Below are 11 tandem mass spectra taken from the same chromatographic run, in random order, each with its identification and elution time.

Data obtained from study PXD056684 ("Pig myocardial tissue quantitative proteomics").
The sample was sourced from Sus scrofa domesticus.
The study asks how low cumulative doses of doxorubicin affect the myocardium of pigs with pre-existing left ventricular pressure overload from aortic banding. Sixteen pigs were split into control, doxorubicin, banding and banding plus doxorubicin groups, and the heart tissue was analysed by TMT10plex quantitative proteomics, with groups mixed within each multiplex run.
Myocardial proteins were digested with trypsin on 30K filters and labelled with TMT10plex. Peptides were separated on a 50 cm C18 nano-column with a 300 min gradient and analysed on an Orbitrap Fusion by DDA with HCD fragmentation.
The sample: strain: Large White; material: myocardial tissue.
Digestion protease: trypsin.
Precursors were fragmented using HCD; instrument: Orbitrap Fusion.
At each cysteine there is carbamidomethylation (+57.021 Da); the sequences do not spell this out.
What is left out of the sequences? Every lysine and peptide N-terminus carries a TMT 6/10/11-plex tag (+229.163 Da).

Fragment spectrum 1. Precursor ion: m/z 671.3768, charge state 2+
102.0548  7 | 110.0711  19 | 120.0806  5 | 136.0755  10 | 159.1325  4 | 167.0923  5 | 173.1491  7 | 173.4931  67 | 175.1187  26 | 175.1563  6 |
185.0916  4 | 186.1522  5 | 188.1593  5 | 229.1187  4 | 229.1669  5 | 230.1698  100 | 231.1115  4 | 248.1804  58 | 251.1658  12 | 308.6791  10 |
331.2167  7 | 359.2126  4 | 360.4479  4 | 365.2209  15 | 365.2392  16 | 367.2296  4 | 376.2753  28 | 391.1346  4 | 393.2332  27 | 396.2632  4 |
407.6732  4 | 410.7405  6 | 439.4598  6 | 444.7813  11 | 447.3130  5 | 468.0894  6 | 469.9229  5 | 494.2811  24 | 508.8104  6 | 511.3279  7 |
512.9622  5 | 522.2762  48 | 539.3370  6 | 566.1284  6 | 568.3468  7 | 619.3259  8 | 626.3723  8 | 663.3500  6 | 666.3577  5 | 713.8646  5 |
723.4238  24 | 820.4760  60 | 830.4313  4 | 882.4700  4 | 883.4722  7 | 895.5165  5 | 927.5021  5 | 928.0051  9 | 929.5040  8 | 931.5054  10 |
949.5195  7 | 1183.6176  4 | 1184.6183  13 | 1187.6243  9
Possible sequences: {"YEPPSYK": "99%"}
Peak annotations:
- 102.0548: imm E
- 136.0755: imm Y
- 230.1698: whole tag
- 365.2392: a1
- 376.2753: y1
- 393.2332: b1
- 410.7405: y5^2
- 494.2811: a2
- 522.2762: b2
- 539.3370: y2
- 619.3259: b3
- 626.3723: y3
- 723.4238: y4
- 820.4760: y5
- 931.5054: y6-H2O
- 949.5195: y6
Retention time: 55.7 min

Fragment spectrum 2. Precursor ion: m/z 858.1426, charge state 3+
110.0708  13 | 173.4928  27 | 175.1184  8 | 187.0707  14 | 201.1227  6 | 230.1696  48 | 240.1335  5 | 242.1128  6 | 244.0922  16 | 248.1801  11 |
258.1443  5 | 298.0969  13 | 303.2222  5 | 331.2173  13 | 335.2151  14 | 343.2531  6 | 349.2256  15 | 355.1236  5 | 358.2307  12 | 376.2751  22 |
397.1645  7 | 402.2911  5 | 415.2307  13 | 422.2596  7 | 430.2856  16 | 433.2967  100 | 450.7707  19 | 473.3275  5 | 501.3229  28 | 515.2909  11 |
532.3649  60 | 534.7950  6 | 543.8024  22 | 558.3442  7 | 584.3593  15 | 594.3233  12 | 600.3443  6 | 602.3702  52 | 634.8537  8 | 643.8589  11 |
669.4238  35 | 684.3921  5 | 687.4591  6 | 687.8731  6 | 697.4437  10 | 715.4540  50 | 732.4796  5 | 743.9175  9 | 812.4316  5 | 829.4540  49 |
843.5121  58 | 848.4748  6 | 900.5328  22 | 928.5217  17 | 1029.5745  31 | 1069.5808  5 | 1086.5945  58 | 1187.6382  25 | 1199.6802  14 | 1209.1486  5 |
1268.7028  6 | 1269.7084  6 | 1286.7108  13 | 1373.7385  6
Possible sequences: {"TVATLQGEGLSVTGTVCHVGK": "99%"}
Peak annotations:
- 110.0708: imm H
- 187.0707: int(GE)
- 201.1227: int(LS)
- 230.1696: whole tag
- 240.1335: int(GLS-H2O)
- 244.0922: int(GEG)
- 258.1443: int(GLS)
- 298.0969: int(CH)
- 303.2222: a1
- 331.2173: b1
- 335.2151: y4^2
- 376.2751: y1
- 397.1645: int(VCH)
- 402.2911: a2
- 415.2307: y5^2
- 430.2856: b2
- 433.2967: y2
- 473.3275: a3
- 501.3229: b3
- 515.2909: y7^2
- 532.3649: y3
- 534.7950: y8-H2O^2
- 543.8024: y8^2
- 584.3593: b4-H2O
- 594.3233: y9^2
- 602.3702: b4
- 634.8537: y10-H2O^2
- 643.8589: y10^2
- 669.4238: y4
- 687.4591: a5
- 697.4437: b5-H2O
- 715.4540: b5
- 743.9175: y12^2
- 812.4316: y5-NH3
- 829.4540: y5
- 843.5121: b6
- 900.5328: b7
- 928.5217: y6
- 1029.5745: b8
- 1069.5808: b9-NH3
- 1086.5945: b9
- 1187.6382: y9
- 1199.6802: b10
- 1268.7028: b11-H2O
- 1269.7084: b11-H2O isotope
- 1286.7108: b11
- 1373.7385: y11
Retention time: 113.1 min

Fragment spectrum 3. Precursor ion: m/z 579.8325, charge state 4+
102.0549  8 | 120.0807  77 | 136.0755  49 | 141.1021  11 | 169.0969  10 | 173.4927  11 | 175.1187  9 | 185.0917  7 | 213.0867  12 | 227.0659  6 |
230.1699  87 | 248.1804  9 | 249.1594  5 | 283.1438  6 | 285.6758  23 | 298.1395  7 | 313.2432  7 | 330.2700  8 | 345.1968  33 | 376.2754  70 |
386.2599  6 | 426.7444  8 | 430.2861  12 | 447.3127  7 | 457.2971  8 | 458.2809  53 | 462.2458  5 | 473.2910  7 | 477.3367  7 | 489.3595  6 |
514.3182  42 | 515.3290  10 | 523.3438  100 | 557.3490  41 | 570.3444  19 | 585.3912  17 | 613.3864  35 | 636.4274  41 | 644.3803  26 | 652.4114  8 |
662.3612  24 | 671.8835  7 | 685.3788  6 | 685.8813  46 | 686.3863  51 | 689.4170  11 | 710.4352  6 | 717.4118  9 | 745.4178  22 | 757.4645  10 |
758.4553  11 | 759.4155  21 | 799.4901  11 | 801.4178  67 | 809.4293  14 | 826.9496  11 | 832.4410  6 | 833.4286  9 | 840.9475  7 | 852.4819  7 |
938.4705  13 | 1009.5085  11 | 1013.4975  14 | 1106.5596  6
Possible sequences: {"DIVEDPDKFYIFK": "99%"}
Peak annotations:
- 102.0549: imm E
- 120.0807: imm F
- 136.0755: imm Y
- 185.0917: int(DP-CO)
- 213.0867: int(DP)
- 230.1699: whole tag
- 345.1968: b1
- 376.2754: y1
- 430.2861: a2
- 458.2809: b2
- 473.2910: int(DK)
- 523.3438: y2
- 557.3490: b3
- 570.3444: int(PDK)
- 636.4274: y3
- 652.4114: y6^2
- 685.8813: b8^2
- 686.3863: b4
- 717.4118: int(PDKF)
- 758.4553: y8^2
- 759.4155: b9^2
- 799.4901: y4
- 801.4178: b5
- 832.4410: b10-NH3^2
- 840.9475: b10^2
- 1013.4975: b7
Retention time: 183.0 min

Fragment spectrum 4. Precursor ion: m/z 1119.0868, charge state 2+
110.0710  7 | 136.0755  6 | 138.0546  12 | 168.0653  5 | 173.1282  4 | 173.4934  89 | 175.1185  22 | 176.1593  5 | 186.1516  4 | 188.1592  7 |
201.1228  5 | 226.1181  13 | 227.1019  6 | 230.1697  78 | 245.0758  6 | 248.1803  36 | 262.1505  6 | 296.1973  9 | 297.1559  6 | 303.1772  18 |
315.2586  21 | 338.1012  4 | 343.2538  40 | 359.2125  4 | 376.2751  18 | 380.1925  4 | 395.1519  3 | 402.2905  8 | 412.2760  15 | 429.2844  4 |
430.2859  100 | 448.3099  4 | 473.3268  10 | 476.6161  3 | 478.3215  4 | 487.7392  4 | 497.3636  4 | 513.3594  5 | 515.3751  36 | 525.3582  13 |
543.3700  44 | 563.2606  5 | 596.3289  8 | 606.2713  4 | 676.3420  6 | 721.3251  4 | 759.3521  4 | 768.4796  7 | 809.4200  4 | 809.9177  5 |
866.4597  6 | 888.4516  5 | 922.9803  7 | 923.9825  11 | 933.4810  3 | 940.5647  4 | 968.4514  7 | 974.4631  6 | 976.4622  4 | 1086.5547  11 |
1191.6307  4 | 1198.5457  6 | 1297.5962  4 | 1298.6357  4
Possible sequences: {"LSIPQATVTEYEIMEQR": "99%"}
Peak annotations:
- 136.0755: imm Y
- 173.1282: int(SI-CO)
- 175.1185: y1
- 201.1228: int(SI)
- 226.1181: int(PQ)
- 230.1697: whole tag
- 297.1559: int(PQA)
- 303.1772: y2
- 315.2586: a1
- 343.2538: b1
- 402.2905: a2
- 412.2760: b2-H2O
- 430.2859: b2
- 515.3751: a3
- 525.3582: b3-H2O
- 543.3700: b3
- 563.2606: y4
- 676.3420: y5
- 768.4796: b5
- 940.5647: b7
- 968.4514: y7
- 1198.5457: y9
- 1297.5962: y10
Retention time: 185.7 min

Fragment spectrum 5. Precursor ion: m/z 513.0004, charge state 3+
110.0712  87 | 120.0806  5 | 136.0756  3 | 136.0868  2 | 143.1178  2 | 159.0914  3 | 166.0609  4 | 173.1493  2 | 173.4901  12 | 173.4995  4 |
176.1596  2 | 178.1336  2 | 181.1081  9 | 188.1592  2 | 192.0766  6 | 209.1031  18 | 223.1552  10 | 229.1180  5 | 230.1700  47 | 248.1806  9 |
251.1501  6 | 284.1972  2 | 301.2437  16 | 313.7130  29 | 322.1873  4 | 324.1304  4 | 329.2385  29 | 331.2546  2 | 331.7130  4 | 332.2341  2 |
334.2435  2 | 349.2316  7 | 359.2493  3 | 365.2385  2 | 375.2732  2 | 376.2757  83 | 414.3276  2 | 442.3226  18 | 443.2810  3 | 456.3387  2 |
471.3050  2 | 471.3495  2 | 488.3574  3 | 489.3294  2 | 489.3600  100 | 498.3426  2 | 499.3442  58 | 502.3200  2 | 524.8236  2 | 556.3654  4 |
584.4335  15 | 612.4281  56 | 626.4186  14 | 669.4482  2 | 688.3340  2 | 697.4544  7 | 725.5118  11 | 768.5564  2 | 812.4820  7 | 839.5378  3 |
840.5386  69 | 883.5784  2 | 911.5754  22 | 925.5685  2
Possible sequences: {"VLGLLDAHLK": "99%"}
Peak annotations:
- 110.0712: imm H
- 181.1081: int(AH-CO)
- 209.1031: int(AH)
- 223.1552: int(HL-CO)
- 229.1180: int(LD)
- 230.1700: whole tag
- 251.1501: int(HL)
- 284.1972: int(LGL)
- 301.2437: a1
- 313.7130: y3^2
- 322.1873: int(AHL)
- 324.1304: int(DAH)
- 329.2385: b1
- 349.2316: y4^2
- 359.2493: y1-NH3
- 376.2757: y1
- 414.3276: a2
- 442.3226: b2
- 471.3495: a3
- 489.3600: y2
- 499.3442: b3
- 524.8236: b8^2
- 584.4335: a4
- 612.4281: b4
- 626.4186: y3
- 697.4544: y4
- 725.5118: b5
- 812.4820: y5
- 840.5386: b6
- 883.5784: a7
- 911.5754: b7
- 925.5685: y6
Retention time: 152.1 min

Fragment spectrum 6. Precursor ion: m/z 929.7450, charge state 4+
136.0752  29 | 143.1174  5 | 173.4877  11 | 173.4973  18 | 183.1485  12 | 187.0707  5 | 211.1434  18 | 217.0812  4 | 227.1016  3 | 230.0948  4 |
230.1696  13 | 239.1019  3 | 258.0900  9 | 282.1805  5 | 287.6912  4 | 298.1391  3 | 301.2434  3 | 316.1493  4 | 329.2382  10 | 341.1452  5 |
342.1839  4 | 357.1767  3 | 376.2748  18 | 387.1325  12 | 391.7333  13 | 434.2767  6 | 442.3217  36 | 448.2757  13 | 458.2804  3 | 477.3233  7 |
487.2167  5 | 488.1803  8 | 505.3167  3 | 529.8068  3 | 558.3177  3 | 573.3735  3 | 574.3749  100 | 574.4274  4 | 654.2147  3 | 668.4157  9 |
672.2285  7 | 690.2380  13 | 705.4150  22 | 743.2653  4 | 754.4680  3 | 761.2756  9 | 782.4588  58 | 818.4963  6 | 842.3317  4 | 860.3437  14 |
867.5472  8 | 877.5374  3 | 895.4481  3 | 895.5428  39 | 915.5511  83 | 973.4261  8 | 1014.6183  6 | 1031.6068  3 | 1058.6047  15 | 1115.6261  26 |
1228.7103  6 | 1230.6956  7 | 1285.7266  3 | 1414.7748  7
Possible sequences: {"VLPENIYGIGEPCETSDAVLVSEVPLMPTK": "99%"}
Peak annotations:
- 136.0752: imm Y
- 183.1485: int(LP-CO)
- 187.0707: int(GE)
- 211.1434: int(LP)
- 217.0812: int(SE)
- 227.1016: int(PE)
- 230.0948: int(PC-CO)
- 230.1696: whole tag
- 258.0900: int(PC)
- 287.6912: y3^2
- 298.1391: int(VSE-H2O)
- 301.2434: a1
- 316.1493: int(VSE)
- 329.2382: b1
- 341.1452: int(PEN)
- 342.1839: int(PLM)
- 357.1767: int(ENI)
- 376.2748: y1
- 387.1325: int(EPC)
- 442.3217: b2
- 458.2804: y6^2
- 477.3233: y2
- 488.1803: int(PCET)
- 574.3749: y3
- 668.4157: b4
- 690.2380: int(PCETSD)
- 705.4150: y4
- 754.4680: a5
- 782.4588: b5
- 818.4963: y5
- 867.5472: a6
- 877.5374: b6-H2O
- 895.5428: b6
- 915.5511: y6
- 1014.6183: y7
- 1058.6047: b7
- 1115.6261: b8
- 1228.7103: b9
- 1230.6956: y9
- 1285.7266: b10
- 1414.7748: b11
Retention time: 291.6 min

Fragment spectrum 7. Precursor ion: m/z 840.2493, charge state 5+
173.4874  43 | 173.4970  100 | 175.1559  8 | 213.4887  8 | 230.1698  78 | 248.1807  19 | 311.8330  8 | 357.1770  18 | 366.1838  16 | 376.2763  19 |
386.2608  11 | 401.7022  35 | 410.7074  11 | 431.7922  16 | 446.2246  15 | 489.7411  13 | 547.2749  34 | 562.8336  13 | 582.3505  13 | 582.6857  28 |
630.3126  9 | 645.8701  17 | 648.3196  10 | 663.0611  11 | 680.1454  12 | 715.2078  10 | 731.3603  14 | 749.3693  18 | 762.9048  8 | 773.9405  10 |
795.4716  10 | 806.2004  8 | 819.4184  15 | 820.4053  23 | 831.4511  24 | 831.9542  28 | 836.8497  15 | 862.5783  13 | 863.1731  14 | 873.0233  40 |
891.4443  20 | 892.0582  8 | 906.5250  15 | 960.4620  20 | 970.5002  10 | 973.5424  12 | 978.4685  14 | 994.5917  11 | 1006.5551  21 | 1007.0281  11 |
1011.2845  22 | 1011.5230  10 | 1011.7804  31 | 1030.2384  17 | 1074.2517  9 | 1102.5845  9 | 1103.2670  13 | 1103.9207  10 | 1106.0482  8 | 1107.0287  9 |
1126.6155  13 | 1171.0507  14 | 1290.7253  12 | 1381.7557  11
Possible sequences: {"AMDTTAASMAVSDEKQDEIPKPSEDKEK": "99%"}
Peak annotations:
- 230.1698: whole tag
- 376.2763: y1
- 431.7922: y3^2
- 547.2749: b3
- 582.3505: y9^3
- 630.3126: b4-H2O
- 645.8701: y7^2
- 648.3196: b4
- 663.0611: y11^3
- 731.3603: b5-H2O
- 749.3693: b5
- 820.4053: b6
- 836.8497: precursor-NH3^5
- 862.5783: y3
- 863.1731: y14^3
- 873.0233: y9^2
- 891.4443: b7
- 960.4620: b8-H2O
- 973.5424: y17^3
- 978.4685: b8
- 1006.5551: y18^3
- 1030.2384: y19^3
- 1106.0482: b17^2
- 1126.6155: y22^3
- 1290.7253: y7
Retention time: 97.0 min

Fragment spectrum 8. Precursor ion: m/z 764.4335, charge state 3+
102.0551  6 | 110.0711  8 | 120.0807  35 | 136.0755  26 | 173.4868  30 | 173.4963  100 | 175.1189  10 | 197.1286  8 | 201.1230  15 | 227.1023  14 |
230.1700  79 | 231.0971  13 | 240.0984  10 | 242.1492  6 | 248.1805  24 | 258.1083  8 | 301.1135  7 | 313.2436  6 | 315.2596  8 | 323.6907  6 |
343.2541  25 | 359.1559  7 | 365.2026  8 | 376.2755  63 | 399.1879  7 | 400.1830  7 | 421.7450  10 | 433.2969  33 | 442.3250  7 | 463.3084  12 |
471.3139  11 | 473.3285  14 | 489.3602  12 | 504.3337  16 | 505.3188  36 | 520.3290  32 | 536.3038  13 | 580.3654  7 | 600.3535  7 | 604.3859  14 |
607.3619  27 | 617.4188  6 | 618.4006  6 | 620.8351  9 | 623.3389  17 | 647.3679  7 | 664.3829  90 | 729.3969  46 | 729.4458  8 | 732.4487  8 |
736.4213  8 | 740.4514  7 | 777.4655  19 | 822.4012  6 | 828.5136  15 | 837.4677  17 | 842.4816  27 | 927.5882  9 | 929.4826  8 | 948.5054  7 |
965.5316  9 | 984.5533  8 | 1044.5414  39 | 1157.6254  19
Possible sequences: {"LVWTVVDANVQTLSCK": "99%"}
Peak annotations:
- 230.1700: whole tag
- 315.2596: a1
- 343.2541: b1
- 376.2755: y1
- 442.3250: b2
- 536.3038: y2
- 623.3389: y3
- 729.4458: b4
- 736.4213: y4
- 828.5136: b5
- 837.4677: y5
- 927.5882: b6
- 948.5054: y6-NH3
- 965.5316: y6
Retention time: 213.1 min

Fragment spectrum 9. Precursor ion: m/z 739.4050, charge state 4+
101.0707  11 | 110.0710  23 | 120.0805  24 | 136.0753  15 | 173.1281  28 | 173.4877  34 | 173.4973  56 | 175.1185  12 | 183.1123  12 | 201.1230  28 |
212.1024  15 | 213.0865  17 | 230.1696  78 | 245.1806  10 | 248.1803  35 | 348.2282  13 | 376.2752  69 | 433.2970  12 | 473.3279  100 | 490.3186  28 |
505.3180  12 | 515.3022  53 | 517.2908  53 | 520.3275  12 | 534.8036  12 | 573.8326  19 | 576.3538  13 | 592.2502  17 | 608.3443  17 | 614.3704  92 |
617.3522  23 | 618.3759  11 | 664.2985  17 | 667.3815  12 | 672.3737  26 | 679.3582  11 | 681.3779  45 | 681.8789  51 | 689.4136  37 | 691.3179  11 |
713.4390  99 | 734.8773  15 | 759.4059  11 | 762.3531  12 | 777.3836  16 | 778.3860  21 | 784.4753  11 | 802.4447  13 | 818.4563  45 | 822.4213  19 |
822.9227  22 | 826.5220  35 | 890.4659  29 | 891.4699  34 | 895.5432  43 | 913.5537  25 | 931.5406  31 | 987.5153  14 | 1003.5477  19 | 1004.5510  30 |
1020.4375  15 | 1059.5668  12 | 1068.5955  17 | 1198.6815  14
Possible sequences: {"IGDVVLSIDGISAQGMTHLEAQNK": "99%"}
Peak annotations:
- 101.0707: imm Q
- 110.0710: imm H
- 230.1696: whole tag
- 376.2752: y1
- 490.3186: y2
- 515.3022: b3
- 534.8036: y7^2
- 614.3704: b4
- 618.3759: y3
- 679.3582: y10^2
- 689.4136: y4
- 713.4390: b5
- 734.8773: y11-NH3^2
- 818.4563: y5
- 822.4213: y13^2
- 822.9227: y13^2 isotope
- 826.5220: b6
- 895.5432: b7-H2O
- 913.5537: b7
- 931.5406: y6
- 1068.5955: y7
- 1198.6815: b10
Retention time: 217.4 min

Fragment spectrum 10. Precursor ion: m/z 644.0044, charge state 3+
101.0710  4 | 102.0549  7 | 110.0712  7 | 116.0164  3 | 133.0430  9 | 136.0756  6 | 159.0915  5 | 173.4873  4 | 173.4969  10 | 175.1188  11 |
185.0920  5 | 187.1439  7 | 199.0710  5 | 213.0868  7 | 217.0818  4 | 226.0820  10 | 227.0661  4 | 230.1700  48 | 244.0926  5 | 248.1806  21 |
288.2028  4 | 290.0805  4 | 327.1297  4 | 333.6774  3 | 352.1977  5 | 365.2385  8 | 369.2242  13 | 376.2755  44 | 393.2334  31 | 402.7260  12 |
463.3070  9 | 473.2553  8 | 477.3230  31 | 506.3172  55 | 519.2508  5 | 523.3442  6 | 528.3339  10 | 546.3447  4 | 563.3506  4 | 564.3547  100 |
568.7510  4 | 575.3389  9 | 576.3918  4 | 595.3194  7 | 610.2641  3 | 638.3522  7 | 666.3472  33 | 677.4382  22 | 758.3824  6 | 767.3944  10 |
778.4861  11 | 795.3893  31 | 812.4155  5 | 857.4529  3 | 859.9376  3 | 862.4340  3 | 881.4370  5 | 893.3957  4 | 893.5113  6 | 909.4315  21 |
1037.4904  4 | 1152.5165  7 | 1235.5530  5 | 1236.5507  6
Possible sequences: {"YICENQDTISTK": "99%"}
Peak annotations:
- 101.0710: imm Q
- 102.0549: imm E
- 133.0430: imm C(cam)
- 136.0756: imm Y
- 199.0710: int(DT-H2O)
- 217.0818: int(DT)
- 226.0820: int(EN-H2O)
- 230.1700: whole tag
- 244.0926: int(EN)
- 290.0805: int(CE)
- 365.2385: a1
- 376.2755: y1
- 393.2334: b1
- 477.3230: y2
- 506.3172: b2
- 546.3447: y3-H2O
- 564.3547: y3
- 638.3522: a3
- 666.3472: b3
- 677.4382: y4
- 767.3944: a4
- 778.4861: y5
- 795.3893: b4
- 881.4370: a5
- 893.5113: y6
- 909.4315: b5
- 1037.4904: b6
- 1152.5165: b7
- 1235.5530: b8-H2O
- 1236.5507: b8-H2O isotope
Retention time: 71.7 min

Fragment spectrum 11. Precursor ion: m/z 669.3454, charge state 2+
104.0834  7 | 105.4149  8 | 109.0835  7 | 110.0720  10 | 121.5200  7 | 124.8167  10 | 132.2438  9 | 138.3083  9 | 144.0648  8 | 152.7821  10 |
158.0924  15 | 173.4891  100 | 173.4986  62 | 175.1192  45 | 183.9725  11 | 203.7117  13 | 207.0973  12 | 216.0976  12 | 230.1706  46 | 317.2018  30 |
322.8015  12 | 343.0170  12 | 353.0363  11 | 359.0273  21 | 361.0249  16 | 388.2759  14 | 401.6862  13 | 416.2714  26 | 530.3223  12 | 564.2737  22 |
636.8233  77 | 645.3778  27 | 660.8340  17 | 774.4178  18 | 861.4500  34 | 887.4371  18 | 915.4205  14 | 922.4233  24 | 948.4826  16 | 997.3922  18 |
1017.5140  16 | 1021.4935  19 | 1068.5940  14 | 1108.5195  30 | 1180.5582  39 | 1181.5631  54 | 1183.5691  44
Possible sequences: {"SVTQESSSQR": "99%"}
Peak annotations:
- 158.0924: y1-NH3
- 175.1192: y1
- 230.1706: whole tag
- 317.2018: b1
- 388.2759: a2
- 416.2714: b2
- 564.2737: y5
- 645.3778: b4
- 660.8340: precursor-NH3^2
- 774.4178: b5
- 861.4500: b6
- 922.4233: y8
- 948.4826: b7
- 1017.5140: b8-H2O
- 1021.4935: y9
Retention time: 14.3 min